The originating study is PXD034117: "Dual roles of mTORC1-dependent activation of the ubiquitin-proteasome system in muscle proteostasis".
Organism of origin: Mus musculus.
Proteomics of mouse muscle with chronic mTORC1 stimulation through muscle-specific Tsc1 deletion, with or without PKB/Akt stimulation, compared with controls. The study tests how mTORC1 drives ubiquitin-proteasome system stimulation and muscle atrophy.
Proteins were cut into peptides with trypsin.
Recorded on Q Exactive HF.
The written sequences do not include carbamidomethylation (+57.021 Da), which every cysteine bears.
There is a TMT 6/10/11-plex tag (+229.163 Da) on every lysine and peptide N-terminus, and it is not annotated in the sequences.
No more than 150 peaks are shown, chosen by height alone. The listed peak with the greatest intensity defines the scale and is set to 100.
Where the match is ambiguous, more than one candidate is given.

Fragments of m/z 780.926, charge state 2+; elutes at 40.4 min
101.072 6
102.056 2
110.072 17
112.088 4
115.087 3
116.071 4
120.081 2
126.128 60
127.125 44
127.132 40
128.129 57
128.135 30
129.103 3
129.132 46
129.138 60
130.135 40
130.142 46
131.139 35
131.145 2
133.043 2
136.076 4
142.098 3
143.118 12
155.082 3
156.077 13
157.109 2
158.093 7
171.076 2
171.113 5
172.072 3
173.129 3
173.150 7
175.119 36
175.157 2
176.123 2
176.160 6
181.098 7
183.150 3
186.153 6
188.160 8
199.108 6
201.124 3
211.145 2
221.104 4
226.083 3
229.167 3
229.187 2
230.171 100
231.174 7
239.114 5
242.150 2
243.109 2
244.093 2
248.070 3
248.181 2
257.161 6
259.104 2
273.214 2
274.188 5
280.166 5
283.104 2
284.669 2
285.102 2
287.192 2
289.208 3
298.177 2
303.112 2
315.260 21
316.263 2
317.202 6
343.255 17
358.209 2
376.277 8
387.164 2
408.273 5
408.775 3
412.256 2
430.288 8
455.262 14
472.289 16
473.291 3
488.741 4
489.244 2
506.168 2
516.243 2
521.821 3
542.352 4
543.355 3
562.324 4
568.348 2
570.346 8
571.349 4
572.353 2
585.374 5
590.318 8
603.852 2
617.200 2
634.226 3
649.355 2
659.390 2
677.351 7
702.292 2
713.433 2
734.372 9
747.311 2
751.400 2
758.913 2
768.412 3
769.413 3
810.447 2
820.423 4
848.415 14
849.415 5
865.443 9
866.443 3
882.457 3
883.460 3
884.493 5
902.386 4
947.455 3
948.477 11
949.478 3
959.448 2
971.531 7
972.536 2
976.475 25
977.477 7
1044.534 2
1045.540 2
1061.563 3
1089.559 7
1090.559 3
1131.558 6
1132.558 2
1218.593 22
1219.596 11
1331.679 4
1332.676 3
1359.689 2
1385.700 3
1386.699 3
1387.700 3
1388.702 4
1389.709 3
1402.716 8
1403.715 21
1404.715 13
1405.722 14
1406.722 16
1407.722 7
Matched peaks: 101.072 (Imm-Q); 112.088 (Imm-R-NH3); 126.128 (tag reporter); 127.125 (tag reporter); 127.132 (tag reporter); 128.129 (tag reporter); 128.135 (tag reporter); 129.132 (tag reporter); 129.138 (tag reporter); 130.135 (tag reporter); 130.142 (tag reporter); 131.139 (tag reporter); 131.145 (tag reporter); 133.043 (Imm-C(cam)); 157.109 (y1-H2O); 158.093 (y1-NH3); 175.119 (y1); 176.123 (y1 isotope); 230.171 (whole tag); 231.174 (whole tag isotope); 257.161 (y2-NH3); 259.104 (internal-SGN); 274.188 (y2); 280.166 (internal-PTV-H2O); 298.177 (internal-PTV); 315.260 (a1); 316.263 (a1 isotope); 343.255 (b1); 358.209 (y3-NH3); 387.164 (internal-SGNQ); 430.288 (b2); 455.262 (y4-NH3); 472.289 (y4); 473.291 (y4 isotope); 562.324 (a3); 568.348 (y5-NH3); 585.374 (y5); 590.318 (b3); 649.355 (a4); 677.351 (b4); 713.433 (y6); 734.372 (b5); 810.447 (y7-NH3); 820.423 (a6); 848.415 (b6); 849.415 (b6 isotope); 884.493 (y8); 948.477 (a7); 949.478 (a7 isotope); 959.448 (b7-NH3); 971.531 (y9); 972.536 (y9 isotope); 976.475 (b7); 977.477 (b7 isotope); 1061.563 (a8); 1089.559 (b8); 1090.559 (b8 isotope); 1131.558 (y10); 1132.558 (y10 isotope); 1218.593 (y11); 1219.596 (y11 isotope)
Assignment: ISCSGNQLPTVR (99%)
Modified residues: only the fixed ones
Elemental formula: C62[13C]4H114N19[15N]O21S
Calculated mass: 1559.8293 Da
From protein: Collagen alpha-3(VI) chain (Col6a3, E9PWQ3)
Protein positions: 1872-1883
Protein's organism: Mus musculus